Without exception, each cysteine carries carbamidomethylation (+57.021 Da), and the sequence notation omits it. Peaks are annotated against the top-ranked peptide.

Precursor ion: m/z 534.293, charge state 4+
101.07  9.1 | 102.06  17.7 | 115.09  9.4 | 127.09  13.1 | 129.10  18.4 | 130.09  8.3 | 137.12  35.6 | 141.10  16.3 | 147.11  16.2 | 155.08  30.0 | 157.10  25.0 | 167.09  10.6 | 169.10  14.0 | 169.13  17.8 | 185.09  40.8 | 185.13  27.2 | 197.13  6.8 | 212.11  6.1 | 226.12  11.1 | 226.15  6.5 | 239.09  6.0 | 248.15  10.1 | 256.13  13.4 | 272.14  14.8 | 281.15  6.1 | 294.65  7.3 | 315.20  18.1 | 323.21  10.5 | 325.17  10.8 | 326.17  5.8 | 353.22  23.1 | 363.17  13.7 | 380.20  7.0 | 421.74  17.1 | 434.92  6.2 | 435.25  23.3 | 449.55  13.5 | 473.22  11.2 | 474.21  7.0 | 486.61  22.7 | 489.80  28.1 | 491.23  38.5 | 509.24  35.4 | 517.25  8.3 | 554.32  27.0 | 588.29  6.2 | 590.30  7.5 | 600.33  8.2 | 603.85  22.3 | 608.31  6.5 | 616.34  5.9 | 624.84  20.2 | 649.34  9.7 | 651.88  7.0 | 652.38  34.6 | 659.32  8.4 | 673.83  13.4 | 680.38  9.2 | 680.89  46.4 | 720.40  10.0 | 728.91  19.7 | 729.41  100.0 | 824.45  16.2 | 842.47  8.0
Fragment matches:
101.07,immonium Q
102.06,a1
127.09,internal PG-CO
141.10,internal PA-CO
155.08,internal PG
169.10,internal PA
169.13,internal PV-CO
185.13,y1
197.13,internal PV
226.12,internal QP
294.65,b5-H2O++
326.17,internal PVE
353.22,y3
363.17,b3-H2O
380.20,internal DK(+8.01)Q
421.74,y7++
435.25,y11+++
486.61,y13+++
489.80,y8++
491.23,b4-H2O
509.24,b4
554.32,y9++
588.29,b5-H2O
603.85,y10++
652.38,y11++
659.32,b6-H2O
680.89,y12++
720.40,y13-H2O++
729.41,y13++
842.47,y7
Best match: EDK(+8.01)QPAPGPVEK(+8.01)PPR(+10.01)EPAR(+10.01) (confident, 98%)
Modifications: a heavy SILAC label on K3, a heavy SILAC label on K12, a heavy SILAC label on R15 and a heavy SILAC label on R19
Formula: C67[13C]24H148N16[15N]12O29
Matched intensity: 60%
Bond coverage: 10 of 18
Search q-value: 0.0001
Taxon: Homo sapiens

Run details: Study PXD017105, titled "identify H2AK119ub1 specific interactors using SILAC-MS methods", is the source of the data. organism=Homo sapiens. The study seeks nuclear proteins that bind specifically to nucleosomes carrying H2A lysine 119 monoubiquitination. Immobilised unmodified H2A or H2AK119ub1 mononucleosomes were incubated with SILAC light or heavy 293T nuclear extracts, and the pull-downs were combined and analysed in forward and label-swapped reverse experiments, each in duplicate. Experimental condition: strain: HEK293T; material: nuclear extract pull-down; extract: mononucleosome pull-down, in-gel digest; bait: H2AK119ub1 mononucleosome and unmodified H2A mononucleosome mixed. The sample was digested using trypsin. Which instrument and fragmentation? Q Exactive and HCD.